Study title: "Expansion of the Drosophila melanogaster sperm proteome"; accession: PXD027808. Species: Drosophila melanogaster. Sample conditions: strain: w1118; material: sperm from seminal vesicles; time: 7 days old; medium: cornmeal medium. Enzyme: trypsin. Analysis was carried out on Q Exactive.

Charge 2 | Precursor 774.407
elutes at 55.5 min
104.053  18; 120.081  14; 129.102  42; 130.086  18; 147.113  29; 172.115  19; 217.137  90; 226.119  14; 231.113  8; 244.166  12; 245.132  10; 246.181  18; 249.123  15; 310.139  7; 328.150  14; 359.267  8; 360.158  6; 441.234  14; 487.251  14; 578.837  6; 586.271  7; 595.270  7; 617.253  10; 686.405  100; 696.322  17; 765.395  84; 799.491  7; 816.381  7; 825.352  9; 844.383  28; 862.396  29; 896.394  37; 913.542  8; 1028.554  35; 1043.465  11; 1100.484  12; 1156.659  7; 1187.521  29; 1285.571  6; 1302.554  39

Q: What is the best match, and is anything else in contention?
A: EFDKDNIPTEIVK
Reliability: probable

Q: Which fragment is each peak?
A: {"147.11": "y1", "246.18": "y2", "359.27": "y3", "686.41": "y6", "799.49": "y7", "913.54": "y8", "1028.55": "y9", "1156.66": "y10", "578.84": "y10++", "862.40": "b7", "595.27": "b10++", "129.10": "y1-H2O", "130.09": "y1-NH3", "617.25": "b5-H2O", "844.38": "b7-H2O", "1043.47": "b9-NH3", "586.27": "b10-H2O++", "1285.57": "b11-NH3", "249.12": "a2", "765.40": "prec-H2O++", "310.14": "internal PTE-H2O", "328.15": "internal PTE", "441.23": "internal IPTE", "120.08": "F immonium"}
Likely also present: MIDSGFAETSETMK (2+, m/z 773.84): b2 245.13, b3 360.16, y6 696.32, y10 1100.48, y11 1187.52, y12 1302.55